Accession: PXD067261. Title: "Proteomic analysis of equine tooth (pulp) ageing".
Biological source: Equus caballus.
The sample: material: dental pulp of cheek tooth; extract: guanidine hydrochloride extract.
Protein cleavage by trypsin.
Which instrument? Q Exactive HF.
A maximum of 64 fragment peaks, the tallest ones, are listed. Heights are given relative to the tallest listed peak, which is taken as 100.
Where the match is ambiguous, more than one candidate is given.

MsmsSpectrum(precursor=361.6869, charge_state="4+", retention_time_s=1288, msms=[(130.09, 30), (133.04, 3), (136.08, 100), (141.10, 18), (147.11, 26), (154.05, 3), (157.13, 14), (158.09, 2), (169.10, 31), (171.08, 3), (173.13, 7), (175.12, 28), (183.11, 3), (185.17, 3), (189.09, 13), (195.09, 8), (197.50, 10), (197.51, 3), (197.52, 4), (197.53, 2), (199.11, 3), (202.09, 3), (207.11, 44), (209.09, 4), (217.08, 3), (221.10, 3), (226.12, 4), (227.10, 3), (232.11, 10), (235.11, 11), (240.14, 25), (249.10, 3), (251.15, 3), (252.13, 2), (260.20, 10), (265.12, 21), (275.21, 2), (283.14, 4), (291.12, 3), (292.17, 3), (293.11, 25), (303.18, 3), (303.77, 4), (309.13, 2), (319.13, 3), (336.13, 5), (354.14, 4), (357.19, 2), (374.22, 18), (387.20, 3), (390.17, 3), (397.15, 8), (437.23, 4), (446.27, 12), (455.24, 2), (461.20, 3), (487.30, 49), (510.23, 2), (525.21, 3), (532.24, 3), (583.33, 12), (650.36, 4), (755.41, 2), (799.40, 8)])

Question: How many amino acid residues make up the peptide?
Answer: The peptide has 13 residues.

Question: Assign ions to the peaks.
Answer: 136.08 Y immonium; 130.09 y1-NH3; 147.11 y1; 240.14 int. PAA; 293.11 b2; 265.12 a2; 583.33 y5; 446.27 y4; 799.40 y7; 336.13 int. SEH-H2O; 354.14 int. SEH; 437.23 int. HGNK; 292.17 y5²⁺; 390.17 b3; 461.20 b4; 532.24 b5; 275.21 y2; 357.19 parent-H2O⁴⁺; 309.13 int. HGN

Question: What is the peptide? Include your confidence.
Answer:
1) YEPAAISEHGNKK 0.99